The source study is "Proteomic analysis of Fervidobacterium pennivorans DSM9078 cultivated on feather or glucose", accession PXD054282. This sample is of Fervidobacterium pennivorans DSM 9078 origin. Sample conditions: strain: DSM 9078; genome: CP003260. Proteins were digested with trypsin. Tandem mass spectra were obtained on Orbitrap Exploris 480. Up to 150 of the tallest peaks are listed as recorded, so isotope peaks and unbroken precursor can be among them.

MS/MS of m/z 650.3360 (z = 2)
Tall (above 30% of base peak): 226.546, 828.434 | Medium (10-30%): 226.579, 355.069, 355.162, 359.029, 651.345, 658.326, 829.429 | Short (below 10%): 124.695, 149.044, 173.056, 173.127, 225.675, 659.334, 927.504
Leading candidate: DGVTVGIGGGQPSR
Conf.: 90%
Mods: none
Explained intensity: 31%
Bond coverage: 4 of 13
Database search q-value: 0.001
Taxon: Fervidobacterium pennivorans
Neutral mass: 1298.657 Da
Order not shown by the fragments: D1-G2, V3-T4, G6-I7, G8-R14
Ion assignments: 173.06 b_2 | 355.16 b_4-H2O | 658.33 y_7 | 659.33 y_7 M+1 | 828.43 y_9 | 927.50 y_10